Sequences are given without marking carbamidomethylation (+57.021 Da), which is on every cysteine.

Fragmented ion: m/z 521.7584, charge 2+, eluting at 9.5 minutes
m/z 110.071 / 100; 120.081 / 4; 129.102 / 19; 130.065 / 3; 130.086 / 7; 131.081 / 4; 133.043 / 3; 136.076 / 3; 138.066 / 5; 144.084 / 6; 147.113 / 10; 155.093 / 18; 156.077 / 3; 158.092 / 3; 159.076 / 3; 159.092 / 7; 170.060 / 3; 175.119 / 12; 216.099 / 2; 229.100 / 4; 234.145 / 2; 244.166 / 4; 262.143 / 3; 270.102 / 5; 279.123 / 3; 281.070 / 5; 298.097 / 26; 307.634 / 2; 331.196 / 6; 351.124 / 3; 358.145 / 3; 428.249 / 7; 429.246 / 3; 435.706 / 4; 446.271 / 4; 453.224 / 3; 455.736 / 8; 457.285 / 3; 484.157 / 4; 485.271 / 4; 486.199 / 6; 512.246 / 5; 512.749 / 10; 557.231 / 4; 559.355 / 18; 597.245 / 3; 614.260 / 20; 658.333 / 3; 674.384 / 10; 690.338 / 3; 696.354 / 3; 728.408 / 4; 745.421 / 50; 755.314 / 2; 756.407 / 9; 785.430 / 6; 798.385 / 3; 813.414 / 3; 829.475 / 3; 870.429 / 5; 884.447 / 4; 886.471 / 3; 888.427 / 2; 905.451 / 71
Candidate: HCADITGLR
Chance of being right: 99%
Mods: only the fixed ones
Formula: C42H71N15O14S
Monoisotopic mass: 1041.5026 Da
Mass error: -0.3 ppm
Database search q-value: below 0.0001
Residues the ladder does not order: T6-G7
Labelled peaks:
y1	175.119
y4	446.271
y5	559.355
y6	674.384
y7	745.421
y8	905.451
y8++	453.224
b2	298.097
b4	484.157
b5	597.245
b7	755.314
y1-NH3	158.092
y4-NH3	429.246
y8-NH3	888.427
b3-H2O	351.124
a2	270.102
p-H2O++	512.749
internal TG-CO	131.081
internal TG	159.076
imm(H)	110.071
imm(C(cam))	133.043

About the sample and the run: The sample analysed here came from Scophthalmus maximus. Proteins were subjected to digestion with trypsin. The instrument in this experiment was Q Exactive HF; ions were fragmented by HCD.